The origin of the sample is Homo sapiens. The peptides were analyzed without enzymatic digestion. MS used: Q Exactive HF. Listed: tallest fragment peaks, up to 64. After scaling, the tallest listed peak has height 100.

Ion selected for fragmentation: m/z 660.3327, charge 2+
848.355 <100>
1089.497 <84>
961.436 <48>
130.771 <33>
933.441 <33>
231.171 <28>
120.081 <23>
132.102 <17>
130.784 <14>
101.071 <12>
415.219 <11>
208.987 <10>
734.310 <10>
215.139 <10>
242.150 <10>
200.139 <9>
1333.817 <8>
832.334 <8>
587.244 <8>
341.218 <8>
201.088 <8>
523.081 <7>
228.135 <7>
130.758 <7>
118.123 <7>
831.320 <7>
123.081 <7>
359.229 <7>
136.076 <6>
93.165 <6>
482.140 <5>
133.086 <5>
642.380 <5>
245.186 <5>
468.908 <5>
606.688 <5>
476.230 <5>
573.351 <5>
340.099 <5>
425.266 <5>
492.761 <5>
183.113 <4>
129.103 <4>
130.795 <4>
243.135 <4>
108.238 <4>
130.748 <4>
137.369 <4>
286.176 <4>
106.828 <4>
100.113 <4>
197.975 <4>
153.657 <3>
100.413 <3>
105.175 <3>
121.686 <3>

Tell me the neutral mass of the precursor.
1318.651 Da; that is (m/z − 1.00728) times 2.

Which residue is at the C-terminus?
Leucine or isoleucine (L/I)

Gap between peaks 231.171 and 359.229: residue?
For a gap of 128.058, the match is glutamine (Q), with residue mass 128.059.

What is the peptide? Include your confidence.
#1 GERDEFNIQVL - near certain, 99%

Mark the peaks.
immonium Q 101.071 | immonium F 120.081 | y1 132.102 | int(NI-CO) 200.139 | int(NI) 228.135 | y2 231.171 | int(IQ) 242.150 | y3-H2O 341.218 | y3 359.229 | b5 587.244 | b6 734.310 | b7-NH3 831.320 | b7 848.355 | a8 933.441 | b8 961.436 | b9 1089.497

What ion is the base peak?
m/z 848.355 is assigned as b7, that is, the first 7 residues (GERDEFN), charge 1+.

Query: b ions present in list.
b5, b6, b7, b8 and b9.